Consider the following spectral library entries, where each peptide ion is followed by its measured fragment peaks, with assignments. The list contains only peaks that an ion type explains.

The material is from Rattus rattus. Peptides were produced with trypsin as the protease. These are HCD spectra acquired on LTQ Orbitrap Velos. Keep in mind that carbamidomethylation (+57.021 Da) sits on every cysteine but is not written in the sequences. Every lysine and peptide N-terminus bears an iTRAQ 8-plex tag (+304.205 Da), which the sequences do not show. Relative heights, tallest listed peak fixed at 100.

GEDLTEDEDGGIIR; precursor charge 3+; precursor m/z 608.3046
102.055	12	immonium E
158.092	2	y1-NH3
175.119	20	y1
203.103	6	int(TE-CO)
213.087	3	int(TE-H2O)
217.082	5	int(ED-CO)
227.066	8	int(ED-H2O)
228.134	2	int(GGI)
231.097	6	int(TE)
245.077	10	int(ED)
271.177	6	y2-NH3
284.088	2	int(EDG-H2O)
288.203	10	y2
302.097	3	int(EDG)
305.210	3	intact tag
328.114	2	int(TED-H2O)
343.161	2	int(DGGI)
346.125	5	int(TED)
362.232	9	b1
401.287	3	y3
458.308	6	y4
463.280	3	a2
491.274	17	b2
515.330	48	y5
588.290	3	b3-H2O
606.301	100	b3
630.357	29	y6
691.390	5	a4
719.385	30	b4
741.389	8	y7-H2O
759.400	18	y7
802.423	16	b5-H2O
820.434	8	b5
856.417	4	y8-H2O
874.427	26	y8
949.476	6	b6
985.460	6	y9-H2O
1003.470	11	y9
1064.502	5	b7
1104.518	4	y10
Match probability: 0.99

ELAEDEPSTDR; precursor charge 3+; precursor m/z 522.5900
102.055	25	immonium E
173.092	5	int(AE-CO)
175.119	36	y1
201.087	8	int(AE)
217.082	7	int(TD)
227.066	10	int(ED-H2O)
245.077	13	int(ED)
288.143	28	y5(2+)
305.211	5	intact tag
316.114	5	int(AED)
406.257	12	a1
434.252	89	b1
478.226	34	y4
519.343	10	a2
547.336	66	b2
557.269	10	y5-H2O
558.252	7	y5-NH3
575.278	100	y5
618.374	37	b3
686.313	9	y6-H2O
704.322	14	y6
747.417	11	b4
819.348	16	y7
862.443	24	b5
930.385	5	y8-H2O
948.388	6	y8
Match probability: 0.99

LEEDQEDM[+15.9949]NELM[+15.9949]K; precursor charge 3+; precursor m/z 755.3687
102.055	9	immonium E
227.066	8	int(ED-H2O)
244.093	20	int(DQ)
245.077	8	int(ED)
262.086	9	int(M[+15.9949]N)
263.070	12	int(DM[+15.9949])
267.680	10	y2-CH4SO(2+)
299.679	7	y2(2+)
305.210	25	intact tag
355.125	6	int(EDQ-H2O)
356.221	7	y3(2+)
373.137	7	int(EDQ)
377.113	7	int(DM[+15.9949]N)
390.299	8	a1
418.294	80	b1
451.315	100	y1
519.341	6	a2
534.352	60	y2-CH4SO
547.336	55	b2
598.351	61	y2
647.437	41	y3-CH4SO
648.449	9	y3-CH4SO iso1
676.379	39	b3
711.435	41	y3
776.479	7	y4-CH4SO
791.406	60	b4
822.469	6	y4-H2O
840.478	8	y4
890.523	6	y5-CH4SO
919.465	40	b5
1048.508	23	b6
1163.536	24	b7
Match probability: 0.99